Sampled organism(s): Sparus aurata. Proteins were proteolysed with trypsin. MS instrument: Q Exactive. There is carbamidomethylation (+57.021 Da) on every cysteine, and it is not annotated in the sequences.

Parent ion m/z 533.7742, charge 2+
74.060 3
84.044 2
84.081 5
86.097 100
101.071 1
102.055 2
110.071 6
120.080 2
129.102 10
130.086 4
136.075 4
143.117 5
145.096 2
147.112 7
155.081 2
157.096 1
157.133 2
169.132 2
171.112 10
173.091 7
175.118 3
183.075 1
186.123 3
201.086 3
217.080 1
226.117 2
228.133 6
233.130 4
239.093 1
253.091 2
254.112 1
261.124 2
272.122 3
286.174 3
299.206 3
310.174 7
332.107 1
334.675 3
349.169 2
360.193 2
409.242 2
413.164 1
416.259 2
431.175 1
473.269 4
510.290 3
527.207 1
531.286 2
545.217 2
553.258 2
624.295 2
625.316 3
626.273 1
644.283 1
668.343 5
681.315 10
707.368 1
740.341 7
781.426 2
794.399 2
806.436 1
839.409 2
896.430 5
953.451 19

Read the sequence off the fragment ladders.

Since the precursor at m/z 533.7742 has charge 2+, its neutral mass is 1065.534 Da.

Reading from the C-terminal end, the y series starts at water plus a proton (19.018):
y1 147.112: +128.094 = K
y2 310.174: +163.062 = Y
y3 409.242: +99.068 = V
y4 510.290: +101.048 = T
y5 625.316: +115.026 = D
y6 740.341: +115.025 = D
y7 839.409: +99.068 = V
y8 896.430: +57.021 = G
y9 953.451: +57.021 = G
MH+ exceeds the last y ion by 113.09, corresponding to L/I

The b-ion series, read from the N-terminus, with a start of 1.007 (one proton):
b2 171.112: +170.105 = possibly A + V, or G + L/I (order not shown)
b3 228.133: +57.021 = G

IGGVDDTVYK is the matched peptide, and its calculated mass is 1065.534 Da. The ladders do not distinguish L from I.

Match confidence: 0.99
Labelled peaks: T immonium (74.060) | K-NH3 immonium (84.081) | L/I immonium (86.097) | y1-H2O (129.102) | y1-NH3 (130.086) | Y immonium (136.075) | a2 (143.117) | y1 (147.112) | GV internal (157.096) | b2 (171.112) | DT internal (217.080) | b3 (228.133) | GVD internal (272.122) | y2 (310.174) | DDT internal (332.107) | y3 (409.242) | VDDT internal (431.175) | y4 (510.290) | y5 (625.316) | y6 (740.341) | y7 (839.409) | y8 (896.430) | y9 (953.451)